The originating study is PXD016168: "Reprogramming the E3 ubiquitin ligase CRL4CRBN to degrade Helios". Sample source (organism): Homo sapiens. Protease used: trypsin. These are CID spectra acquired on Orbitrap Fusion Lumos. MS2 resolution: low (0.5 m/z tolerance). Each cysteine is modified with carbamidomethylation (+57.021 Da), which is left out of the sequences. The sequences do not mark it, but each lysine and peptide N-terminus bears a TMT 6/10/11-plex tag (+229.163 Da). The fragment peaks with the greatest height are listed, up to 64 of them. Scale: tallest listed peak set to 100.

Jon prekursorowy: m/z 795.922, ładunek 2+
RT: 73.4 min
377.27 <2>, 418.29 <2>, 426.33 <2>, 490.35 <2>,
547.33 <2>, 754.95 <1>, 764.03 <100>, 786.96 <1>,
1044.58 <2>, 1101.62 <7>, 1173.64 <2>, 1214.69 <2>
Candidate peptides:
* M[Oxidation]LPTLGGEEGVSR	90%
Modified residues: oxidation on M1
Formula: C64[13C]4H116N17[15N]O23S
Monoisotopic mass: 1589.8286 Da
Bonds covered: 4 of 12
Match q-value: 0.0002
Protein: General transcription factor 3C polypeptide 5 (GTF3C5, Q9Y5Q8)
Position in protein: 39-51
Observed mass: 1589.829 Da
Order not fixed by the main ion series: P3-E8, G10-R13
What each peak is:
1101.62,y11
1214.69,y12
418.29,y4
1173.64,b9
377.27,b1
490.35,b2
547.33,y5
1044.58,b8